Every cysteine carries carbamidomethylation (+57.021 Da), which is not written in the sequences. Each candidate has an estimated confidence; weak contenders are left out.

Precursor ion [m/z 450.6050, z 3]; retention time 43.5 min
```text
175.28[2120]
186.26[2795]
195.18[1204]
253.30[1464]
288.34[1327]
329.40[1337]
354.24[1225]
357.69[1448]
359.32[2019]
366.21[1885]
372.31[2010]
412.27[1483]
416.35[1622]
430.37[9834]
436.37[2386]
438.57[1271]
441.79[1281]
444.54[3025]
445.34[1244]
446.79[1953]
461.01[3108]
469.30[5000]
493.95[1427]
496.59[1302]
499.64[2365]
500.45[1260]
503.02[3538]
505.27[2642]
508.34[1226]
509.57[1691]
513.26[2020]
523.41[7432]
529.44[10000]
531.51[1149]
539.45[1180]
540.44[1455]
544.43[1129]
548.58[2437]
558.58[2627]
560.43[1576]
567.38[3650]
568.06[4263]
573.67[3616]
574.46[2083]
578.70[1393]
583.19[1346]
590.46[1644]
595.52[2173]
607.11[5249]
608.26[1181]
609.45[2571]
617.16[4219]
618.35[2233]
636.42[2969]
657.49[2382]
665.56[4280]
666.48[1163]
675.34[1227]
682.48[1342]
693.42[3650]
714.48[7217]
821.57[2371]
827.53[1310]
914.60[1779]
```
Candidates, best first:
  HGLQSLGKVAIAR	99%
Mods: none
Formula: C59H104N20O16
Calculated mass: 1348.7939 Da
Explained intensity: 42%
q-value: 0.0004
Protein match: Protein PRRC2A (PRRC2A, A0ABM5FIB8)
Position in protein: 42-54
Taxon: Pogona vitticeps
Neutral mass: 1348.793 Da
Annotation: 175.28 [y1] | 359.32 [y3] | 430.37 [y4] | 529.44 [y5] | 657.49 [y6] | 329.40 [y6^2] | 714.48 [y7] | 914.60 [y9] | 578.70 [y11^2] | 607.11 [y12^2] | 195.18 [b2] | 436.37 [b4] | 523.41 [b5] | 636.42 [b6] | 693.42 [b7] | 821.57 [b8] | 461.01 [b9^2] | 496.59 [b10^2]

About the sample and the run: In terms of species, the sample is from Pogona vitticeps. The digest was prepared with trypsin. What were the spectra measured on? Orbitrap Fusion Lumos. Fragment m/z values are accurate only to about 0.5.